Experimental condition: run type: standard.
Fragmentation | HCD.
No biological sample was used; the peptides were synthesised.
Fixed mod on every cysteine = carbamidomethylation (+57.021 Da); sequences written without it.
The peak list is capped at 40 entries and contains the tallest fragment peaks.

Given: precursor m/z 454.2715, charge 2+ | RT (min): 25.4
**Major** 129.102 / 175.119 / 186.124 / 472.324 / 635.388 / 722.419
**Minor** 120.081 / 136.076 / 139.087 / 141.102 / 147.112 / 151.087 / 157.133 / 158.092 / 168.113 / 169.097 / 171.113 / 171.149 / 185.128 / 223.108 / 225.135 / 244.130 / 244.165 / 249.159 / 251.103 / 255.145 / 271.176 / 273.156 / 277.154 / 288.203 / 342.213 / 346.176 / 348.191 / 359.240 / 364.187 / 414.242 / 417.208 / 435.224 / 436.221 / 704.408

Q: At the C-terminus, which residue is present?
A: Arginine [R].

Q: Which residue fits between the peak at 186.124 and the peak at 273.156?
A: The two peaks differ by 87.032; this matches serine (S), residue mass 87.032.

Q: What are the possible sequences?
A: GKSYLALR
Certainty: 99%

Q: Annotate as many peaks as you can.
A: Y immonium = 136.076, internal LA-CO = 157.133, y1-NH3 = 158.092, b2-H2O = 168.113, b2-NH3 = 169.097, y1 = 175.119, internal LA = 185.128, b2 = 186.124, internal SY-CO = 223.108, internal YL-CO = 249.159, internal SY = 251.103, b3-H2O = 255.145, y2-NH3 = 271.176, b3 = 273.156, internal YL = 277.154, y2 = 288.203, y3-NH3 = 342.213, internal SYL-H2O = 346.176, internal YLA = 348.191, y3 = 359.240, internal SYL = 364.187, internal SYLA = 435.224, b4 = 436.221, y4 = 472.324, y5 = 635.388, y6-H2O = 704.408, y6 = 722.419

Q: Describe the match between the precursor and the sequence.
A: The m/z calculates to 454.2716, so the error is -0.3 ppm.

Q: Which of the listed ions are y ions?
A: y1, y2, y3, y4, y5 and y6.